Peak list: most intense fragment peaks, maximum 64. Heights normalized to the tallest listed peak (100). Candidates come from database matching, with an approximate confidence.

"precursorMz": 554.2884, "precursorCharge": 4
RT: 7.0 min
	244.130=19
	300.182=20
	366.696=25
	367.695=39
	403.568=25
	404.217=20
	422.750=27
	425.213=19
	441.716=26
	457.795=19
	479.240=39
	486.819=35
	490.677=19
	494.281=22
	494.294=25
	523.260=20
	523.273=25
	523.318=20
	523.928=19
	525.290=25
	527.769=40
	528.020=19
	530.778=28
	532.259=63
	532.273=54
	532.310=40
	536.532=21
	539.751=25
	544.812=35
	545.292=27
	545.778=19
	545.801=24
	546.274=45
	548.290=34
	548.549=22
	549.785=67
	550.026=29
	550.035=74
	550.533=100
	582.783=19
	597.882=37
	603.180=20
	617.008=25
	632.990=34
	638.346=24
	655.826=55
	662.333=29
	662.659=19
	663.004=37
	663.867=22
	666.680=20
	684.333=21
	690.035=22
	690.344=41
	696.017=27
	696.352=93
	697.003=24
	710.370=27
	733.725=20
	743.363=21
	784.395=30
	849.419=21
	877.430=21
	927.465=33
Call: KTMSAKEKGKFEDMAKADKA
Estimated probability: 90%
Other possibilities: none
Modified residues: none
Molecular formula: C94H160N26O31S2
Calculated monoisotopic mass: 2213.1184 Da
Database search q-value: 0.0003
Neutral mass: 2213.124 Da
Stretches of unproven order: S4-K6, E7-K8, G9-E12, M14-A15, A17-A20
Ion assignments: 404.217 is y4 | 532.310 is y5 | 367.695 is y7²⁺ | 849.419 is y8 | 425.213 is y8²⁺ | 655.826 is y12²⁺ | 784.395 is y14²⁺ | 523.260 is y14³⁺ | 927.465 is y17²⁺ | 662.333 is y18³⁺ | 696.017 is y19³⁺ | 549.785 is precursor-H2O⁴⁺ | 550.026 is precursor-NH3⁴⁺ | 550.035 is precursor-H2O⁴⁺ 13C

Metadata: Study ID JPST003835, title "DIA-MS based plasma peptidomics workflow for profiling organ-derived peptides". Sample: Mus musculus. Sample details: material: muscle; extract: endogenous peptide extract. No protease step here; the peptides were measured undigested. Run on timsTOF HT.